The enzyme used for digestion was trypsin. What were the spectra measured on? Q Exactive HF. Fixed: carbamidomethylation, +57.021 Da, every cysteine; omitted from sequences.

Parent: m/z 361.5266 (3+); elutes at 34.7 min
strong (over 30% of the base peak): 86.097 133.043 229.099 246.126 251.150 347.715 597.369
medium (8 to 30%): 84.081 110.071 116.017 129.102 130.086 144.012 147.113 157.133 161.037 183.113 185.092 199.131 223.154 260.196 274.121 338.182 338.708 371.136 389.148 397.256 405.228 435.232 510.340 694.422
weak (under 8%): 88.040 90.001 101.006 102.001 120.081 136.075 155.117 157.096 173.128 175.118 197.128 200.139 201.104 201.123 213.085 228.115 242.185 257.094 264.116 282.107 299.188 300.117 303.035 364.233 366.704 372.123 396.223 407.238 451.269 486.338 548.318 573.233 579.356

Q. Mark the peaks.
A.
147.11,y1 +K
260.20,y2 +I
397.26,y3 +H
199.13,y3++
510.34,y4 +I
597.37,y5 +S
299.19,y5++
694.42,y6 +P
347.72,y6++
405.23,y7++ +D
274.12,b2 +CI
389.15,b3 +D
573.23,b5 +PS
129.10,y1-H2O
130.09,y1-NH3
242.19,y2-H2O
579.36,y5-H2O
338.71,y6-H2O++
396.22,y7-H2O++
371.14,b3-H2O
133.04,a1
246.13,a2
157.10,int(PS-CO)
173.13,int(SI-CO)
183.11,int(SI-H2O)
185.09,int(PS)
201.12,int(SI)
213.09,int(DP)
223.15,int(IH-CO)
251.15,int(IH)
282.11,int(DPS-H2O)
300.12,int(DPS)
338.18,int(SIH)
364.23,int(IHI)
435.23,int(PSIH)
548.32,int(PSIHI)
84.08,imm. K-NH3
86.10,imm. L/I
88.04,imm. D
110.07,imm. H

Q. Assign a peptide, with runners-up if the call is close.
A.
  CIDPSIHIK (prob. 0.99)

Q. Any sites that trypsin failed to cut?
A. There are none.

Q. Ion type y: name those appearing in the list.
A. y1, y2, y3, y4, y5, y6 and y7.

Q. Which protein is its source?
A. Kazal-like domain-containing protein (A0A7M7QMC3), residues 579 to 587; number of other genes with the same peptide: 3.

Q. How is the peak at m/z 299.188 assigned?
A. The ion y5++ accounts for m/z 299.188: the last 5 residues (SIHIK), charge 2+.